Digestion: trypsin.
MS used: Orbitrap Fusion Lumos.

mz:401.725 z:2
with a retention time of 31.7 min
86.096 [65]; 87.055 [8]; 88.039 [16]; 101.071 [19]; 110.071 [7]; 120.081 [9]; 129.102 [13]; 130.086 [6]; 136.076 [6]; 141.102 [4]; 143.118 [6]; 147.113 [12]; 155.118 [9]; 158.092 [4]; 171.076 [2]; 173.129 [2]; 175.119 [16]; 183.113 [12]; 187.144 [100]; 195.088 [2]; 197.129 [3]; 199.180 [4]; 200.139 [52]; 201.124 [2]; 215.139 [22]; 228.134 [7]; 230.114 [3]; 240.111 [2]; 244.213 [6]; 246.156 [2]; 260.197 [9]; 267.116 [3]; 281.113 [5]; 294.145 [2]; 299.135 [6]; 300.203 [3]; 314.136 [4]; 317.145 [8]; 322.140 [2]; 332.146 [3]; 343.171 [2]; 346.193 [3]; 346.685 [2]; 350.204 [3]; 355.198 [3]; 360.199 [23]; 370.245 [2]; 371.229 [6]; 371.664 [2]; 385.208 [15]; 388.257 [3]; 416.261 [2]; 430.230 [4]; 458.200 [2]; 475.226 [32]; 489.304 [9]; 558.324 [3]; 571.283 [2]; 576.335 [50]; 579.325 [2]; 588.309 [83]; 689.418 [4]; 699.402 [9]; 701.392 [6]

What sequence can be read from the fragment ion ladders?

For the precursor at m/z 401.725 in charge state 2+, the neutral mass is 801.435 Da.

From the C-terminus, the y series, with water plus one proton (19.018) as its origin:
y1 175.119: +156.101 = R
y2 246.156: +71.037 = A
y3 360.199: +114.043 = N
y4 475.226: +115.027 = D
y5 588.309: +113.083 = L/I
y6 701.392: +113.083 = L/I
Interval from the last y ion to the full peptide (MH+): 101.05 = T

The match is TLIDNAR (calculated mass 801.434 Da). The masses do not tell L from I, so that choice is not read from the ladders.

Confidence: high
Peak assignments:
ion	m/z
L/I immonium	86.096
N immonium	87.055
D immonium	88.039
y1-NH3	158.092
y1	175.119
a2	187.144
b2-H2O	197.129
b2	215.139
y2	246.156
y3-NH3	343.171
y3	360.199
y4-NH3	458.200
y4	475.226
y5-NH3	571.283
y5	588.309
y6	701.392
Another precursor seems to contribute: NLSTQLK (2+), giving y1 147.113, b2 228.134, y2 260.197, y3 388.257, y4 489.304, y5 576.335, y6 689.418